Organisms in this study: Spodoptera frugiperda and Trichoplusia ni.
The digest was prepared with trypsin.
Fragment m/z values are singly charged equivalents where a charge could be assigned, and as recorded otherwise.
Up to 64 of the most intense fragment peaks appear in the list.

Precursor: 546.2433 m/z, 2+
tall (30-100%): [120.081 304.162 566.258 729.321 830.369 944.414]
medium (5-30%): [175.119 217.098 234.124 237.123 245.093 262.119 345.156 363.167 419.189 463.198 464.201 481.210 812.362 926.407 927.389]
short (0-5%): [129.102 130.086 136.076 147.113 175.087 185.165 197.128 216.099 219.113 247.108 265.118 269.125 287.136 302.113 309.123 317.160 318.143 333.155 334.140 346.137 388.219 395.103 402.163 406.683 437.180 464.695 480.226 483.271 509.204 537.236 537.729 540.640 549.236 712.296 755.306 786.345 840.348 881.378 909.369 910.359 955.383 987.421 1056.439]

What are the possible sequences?
- FNTYFDER, probability 0.99

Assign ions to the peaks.
175.119 y1 | 304.162 y2 | 419.189 y3 | 566.258 y4 | 729.321 y5 | 830.369 y6 | 944.414 y7 | 262.119 b2 | 363.167 b3 | 287.136 y2-NH3 | 402.163 y3-NH3 | 549.236 y4-NH3 | 712.296 y5-NH3 | 812.362 y6-H2O | 406.683 y6-H2O++ | 926.407 y7-H2O | 927.389 y7-NH3 | 464.201 y7-NH3++ | 245.093 b2-NH3 | 345.156 b3-H2O | 346.137 b3-NH3 | 509.204 b4-NH3 | 234.124 a2 | 537.236 prec-H2O++ | 537.729 prec-NH3++ | 216.099 int. NT | 237.123 int. TY-CO | 247.108 int. TY-H2O | 265.118 int. TY | 120.081 Imm-F | 136.076 Imm-Y

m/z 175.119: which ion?
m/z 175.119 corresponds to y1, i.e. the last residue (R), charge 1+.